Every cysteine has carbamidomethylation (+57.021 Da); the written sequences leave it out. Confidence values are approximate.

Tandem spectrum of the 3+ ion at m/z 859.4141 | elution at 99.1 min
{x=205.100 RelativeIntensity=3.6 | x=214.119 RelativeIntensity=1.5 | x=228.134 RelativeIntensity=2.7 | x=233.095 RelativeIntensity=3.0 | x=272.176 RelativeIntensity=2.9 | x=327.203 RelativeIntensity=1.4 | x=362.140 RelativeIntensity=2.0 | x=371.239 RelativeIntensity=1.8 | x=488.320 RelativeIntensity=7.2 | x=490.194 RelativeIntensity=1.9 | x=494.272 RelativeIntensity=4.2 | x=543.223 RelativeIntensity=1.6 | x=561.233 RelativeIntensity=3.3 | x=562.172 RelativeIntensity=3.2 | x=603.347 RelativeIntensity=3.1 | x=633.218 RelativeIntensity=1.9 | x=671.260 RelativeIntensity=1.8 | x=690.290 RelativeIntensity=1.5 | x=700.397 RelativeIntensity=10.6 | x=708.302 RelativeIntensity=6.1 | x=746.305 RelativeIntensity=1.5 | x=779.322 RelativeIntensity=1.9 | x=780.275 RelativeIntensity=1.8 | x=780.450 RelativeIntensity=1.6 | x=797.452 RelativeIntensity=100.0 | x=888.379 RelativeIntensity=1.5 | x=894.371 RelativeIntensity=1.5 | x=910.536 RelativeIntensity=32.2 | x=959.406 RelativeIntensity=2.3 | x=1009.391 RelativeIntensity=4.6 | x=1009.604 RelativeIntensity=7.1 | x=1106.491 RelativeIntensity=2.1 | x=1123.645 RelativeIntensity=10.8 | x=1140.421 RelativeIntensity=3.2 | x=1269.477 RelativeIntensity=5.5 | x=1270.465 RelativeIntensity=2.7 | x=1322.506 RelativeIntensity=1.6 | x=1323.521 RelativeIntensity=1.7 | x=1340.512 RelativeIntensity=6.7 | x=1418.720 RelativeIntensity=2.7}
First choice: TMEQAFADDMEALNVLPPDVITR (99%)
Molecular formula: C111H178N28O38S2
Monoisotopic mass: 2575.2298 Da
Precursor error: -3.6 ppm
Intensity explained: 86%
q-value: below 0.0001
Protein: cysteine--tRNA ligase (SMACR_03362, A0A8S8ZV43)
Residues: 264-286
Ion assignments: y4 (488.320); y5 +D (603.347); y6 +P (700.397); y7 +P (797.452); y8 +L (910.536); y9 +V (1009.604); y10 +N (1123.645); b2 +TM (233.095); b3 +E (362.140); b4 +Q (490.194); b5 +A (561.233); b6 +F (708.302); b8 +AD (894.371); b9 +D (1009.391); b11 +ME (1269.477); b12 +A (1340.512); y3-18 (371.239); b5-18 (543.223); b6-18 (690.290); b12-18 (1322.506); a2 (205.100); internal-NV (214.119); internal-LN (228.134); internal-LNV (327.203)

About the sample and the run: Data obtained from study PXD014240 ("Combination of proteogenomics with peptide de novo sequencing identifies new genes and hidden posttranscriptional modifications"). organism=Sordaria macrospora. Sample conditions: strain: R19027 (wild type); genotype: wild type; genome: PRJNA391581; material: mycelium; time: 7 days; medium: BMM liquid medium; method: trypsin digestion, pH 8. The sample was digested using trypsin.